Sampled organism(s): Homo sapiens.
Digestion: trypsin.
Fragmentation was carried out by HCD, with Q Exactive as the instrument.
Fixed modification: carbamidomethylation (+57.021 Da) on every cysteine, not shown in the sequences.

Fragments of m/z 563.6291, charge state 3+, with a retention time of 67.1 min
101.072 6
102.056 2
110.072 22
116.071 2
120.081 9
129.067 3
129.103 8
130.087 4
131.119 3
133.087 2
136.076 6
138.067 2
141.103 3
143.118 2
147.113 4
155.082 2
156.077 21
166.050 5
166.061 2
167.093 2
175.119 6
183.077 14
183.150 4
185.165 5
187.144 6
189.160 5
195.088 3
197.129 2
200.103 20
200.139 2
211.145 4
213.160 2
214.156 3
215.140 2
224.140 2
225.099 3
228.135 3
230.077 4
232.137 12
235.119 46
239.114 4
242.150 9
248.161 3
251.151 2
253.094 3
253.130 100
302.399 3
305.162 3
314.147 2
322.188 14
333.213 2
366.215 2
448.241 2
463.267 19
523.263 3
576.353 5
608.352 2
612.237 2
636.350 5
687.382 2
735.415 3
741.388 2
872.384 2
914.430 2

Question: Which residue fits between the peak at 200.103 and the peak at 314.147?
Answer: Observed difference: 114.044. Matching residue: asparagine (N). Residue mass: 114.043.

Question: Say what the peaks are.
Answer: 101.072 is immonium Q; 110.072 is immonium H; 138.067 is y1-H2O; 156.077 is y1; 183.077 is b2-NH3; 183.150 is int(IP-CO); 200.103 is b2; 211.145 is int(IP); 214.156 is int(LQ-CO); 230.077 is int(ND); 232.137 is y4^2; 235.119 is y2-H2O; 242.150 is int(LQ); 253.130 is y2; 314.147 is b3; 366.215 is y3; 463.267 is y4; 576.353 is y5; 612.237 is b6-H2O; 687.382 is y6-NH3; 872.384 is b7

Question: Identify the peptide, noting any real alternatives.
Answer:
#1 AQNDNSK[+114.0429]LQIPIPH [confident]

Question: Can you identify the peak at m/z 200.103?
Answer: m/z 200.103 is b2: the first 2 residues (AQ), charge 1+.

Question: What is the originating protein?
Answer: Mediator of RNA polymerase II transcription subunit 23 (MED23, Q9ULK4), residues 436 to 449.